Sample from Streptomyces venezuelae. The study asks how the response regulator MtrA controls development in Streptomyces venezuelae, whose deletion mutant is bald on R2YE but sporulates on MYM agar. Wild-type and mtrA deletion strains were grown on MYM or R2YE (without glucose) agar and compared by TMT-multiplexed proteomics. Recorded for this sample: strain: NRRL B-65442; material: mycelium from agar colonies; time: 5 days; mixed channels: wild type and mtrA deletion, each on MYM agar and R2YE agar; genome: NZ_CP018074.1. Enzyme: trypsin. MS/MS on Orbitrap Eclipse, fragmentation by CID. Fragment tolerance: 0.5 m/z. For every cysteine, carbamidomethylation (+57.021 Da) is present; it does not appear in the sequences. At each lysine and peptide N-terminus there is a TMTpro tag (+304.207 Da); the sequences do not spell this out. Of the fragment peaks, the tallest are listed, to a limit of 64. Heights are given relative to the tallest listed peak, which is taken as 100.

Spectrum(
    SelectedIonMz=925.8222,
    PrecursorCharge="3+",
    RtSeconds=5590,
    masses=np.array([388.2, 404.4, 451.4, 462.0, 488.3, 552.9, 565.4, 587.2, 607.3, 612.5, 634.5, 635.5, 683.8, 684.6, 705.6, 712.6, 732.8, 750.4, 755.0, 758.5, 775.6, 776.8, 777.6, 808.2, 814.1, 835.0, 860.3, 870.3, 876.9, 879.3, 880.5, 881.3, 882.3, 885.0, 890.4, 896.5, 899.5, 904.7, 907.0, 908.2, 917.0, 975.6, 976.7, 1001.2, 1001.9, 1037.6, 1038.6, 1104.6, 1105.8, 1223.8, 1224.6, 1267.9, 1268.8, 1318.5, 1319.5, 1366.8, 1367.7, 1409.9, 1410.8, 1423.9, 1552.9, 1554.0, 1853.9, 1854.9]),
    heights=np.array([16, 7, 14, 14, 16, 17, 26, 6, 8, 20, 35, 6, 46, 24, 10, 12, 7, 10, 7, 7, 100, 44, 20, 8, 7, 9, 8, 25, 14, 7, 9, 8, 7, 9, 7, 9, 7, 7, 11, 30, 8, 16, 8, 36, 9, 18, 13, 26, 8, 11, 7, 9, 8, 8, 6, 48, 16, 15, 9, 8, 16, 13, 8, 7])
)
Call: VGTGGEAVEYVGEWDFPLNK [almost certain, 99%]
Calculated mass: 2774.4412 Da; Error: +1.3 ppm; Share of listed intensity explained: 67%; Bonds covered: 12 of 19; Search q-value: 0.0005; Measured neutral mass: 2774.445 Da; Residues the ladder does not order: G2-V8, P17-L18
Identified fragments:
388.2: y4²⁺
404.4: b1
451.4: y1
462.0: y5²⁺
488.3: b8²⁺
552.9: b9²⁺
565.4: y2
612.5: y7²⁺
634.5: b10²⁺
683.8: b11²⁺
705.6: y9²⁺
712.6: b12²⁺
755.0: y10²⁺
758.5: y4-NH3
775.6: y4
870.3: b14²⁺
904.7: y5-H2O
975.6: b8
976.7: b8 M+1
1001.2: b16²⁺
1037.6: y6
1038.6: y6 M+1
1104.6: b9
1105.8: b9 M+1
1223.8: y7
1224.6: y7 M+1
1366.8: b11
1367.7: b11 M+1
1409.9: y9
1410.8: y9 M+1
1423.9: b12
1552.9: b13
1554.0: b13 M+1
1853.9: b15
1854.9: b15 M+1